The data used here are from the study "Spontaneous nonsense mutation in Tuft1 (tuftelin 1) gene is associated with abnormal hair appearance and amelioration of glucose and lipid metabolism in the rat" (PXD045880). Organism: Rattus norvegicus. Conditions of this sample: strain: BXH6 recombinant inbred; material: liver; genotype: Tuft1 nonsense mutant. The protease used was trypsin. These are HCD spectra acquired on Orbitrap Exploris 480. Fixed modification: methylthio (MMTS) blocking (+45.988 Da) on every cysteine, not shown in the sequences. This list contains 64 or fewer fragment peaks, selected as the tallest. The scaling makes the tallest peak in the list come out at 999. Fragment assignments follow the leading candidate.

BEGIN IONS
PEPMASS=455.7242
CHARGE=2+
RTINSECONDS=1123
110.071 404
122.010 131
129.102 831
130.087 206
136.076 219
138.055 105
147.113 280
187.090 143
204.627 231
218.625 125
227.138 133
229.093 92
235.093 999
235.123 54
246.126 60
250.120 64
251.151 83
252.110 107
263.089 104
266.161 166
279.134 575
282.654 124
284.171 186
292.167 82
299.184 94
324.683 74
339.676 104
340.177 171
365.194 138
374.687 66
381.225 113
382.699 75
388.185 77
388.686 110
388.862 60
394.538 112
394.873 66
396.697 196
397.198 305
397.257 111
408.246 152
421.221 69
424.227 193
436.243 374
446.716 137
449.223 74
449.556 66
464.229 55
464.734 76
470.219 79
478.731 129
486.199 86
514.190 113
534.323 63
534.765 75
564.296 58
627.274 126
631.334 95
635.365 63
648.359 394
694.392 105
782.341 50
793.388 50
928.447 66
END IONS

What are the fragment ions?
- H immonium, 110.071
- a1, 122.010
- y1-H2O, 129.102
- y1-NH3, 130.087
- y1, 147.113
- a2, 235.093
- b2, 263.089
- y2-H2O, 266.161
- y2, 284.171
- y5(2+), 324.683
- int. INH, 365.194
- y6(2+), 381.225
- y3, 397.257
- precursor-H2O(2+), 446.716
- a4, 486.199
- b4, 514.190
- b5, 627.274
- y5-NH3, 631.334
- y5, 648.359

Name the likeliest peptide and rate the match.
CINHLHK (confidence 99%)

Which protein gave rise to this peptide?
Scaffold attachment factor B1 (Safb, O88453), residues 485 to 491.